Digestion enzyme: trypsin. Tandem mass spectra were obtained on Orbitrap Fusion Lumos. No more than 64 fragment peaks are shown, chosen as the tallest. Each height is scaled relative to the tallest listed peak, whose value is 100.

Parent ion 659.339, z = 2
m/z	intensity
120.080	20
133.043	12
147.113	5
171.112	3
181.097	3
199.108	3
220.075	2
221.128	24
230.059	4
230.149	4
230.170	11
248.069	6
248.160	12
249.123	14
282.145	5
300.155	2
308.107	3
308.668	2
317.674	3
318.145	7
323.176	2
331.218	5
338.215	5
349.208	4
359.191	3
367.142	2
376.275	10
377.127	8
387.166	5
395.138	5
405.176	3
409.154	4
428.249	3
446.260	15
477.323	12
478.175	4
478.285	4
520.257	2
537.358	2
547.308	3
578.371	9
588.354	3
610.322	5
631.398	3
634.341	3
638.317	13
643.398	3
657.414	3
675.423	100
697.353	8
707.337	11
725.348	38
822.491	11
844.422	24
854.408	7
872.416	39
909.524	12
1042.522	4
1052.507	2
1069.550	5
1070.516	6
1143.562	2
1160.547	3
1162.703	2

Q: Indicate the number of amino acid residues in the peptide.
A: It contains 9 residues.

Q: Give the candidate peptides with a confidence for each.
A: TFC[Carbamidomethyl]SFPTTK[TMT6plex] 0.99

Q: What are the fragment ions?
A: 376.275 = y1+, 477.323 = y2+, 578.371 = y3+, 675.423 = y4+, 338.215 = y4++, 822.491 = y5+, 909.524 = y6+, 1069.550 = y7+, 249.123 = b2+, 409.154 = b3+, 657.414 = y4-H2O+, 446.260 = y6-H2O++, 478.175 = b4-H2O+, 221.128 = a2+, 171.112 = int PT-CO, 181.097 = int PT-H2O, 199.108 = int PT, 220.075 = int C[Carbamidomethyl]S-CO, 230.059 = int C[Carbamidomethyl]S-H2O, 248.069 = int C[Carbamidomethyl]S, 282.145 = int PTT-H2O, 300.155 = int PTT, 308.107 = int FC[Carbamidomethyl], 377.127 = int FC[Carbamidomethyl]S-H2O, 395.138 = int FC[Carbamidomethyl]S, 120.080 = imm(F), 133.043 = imm(C(cam)), 230.170 = tag ion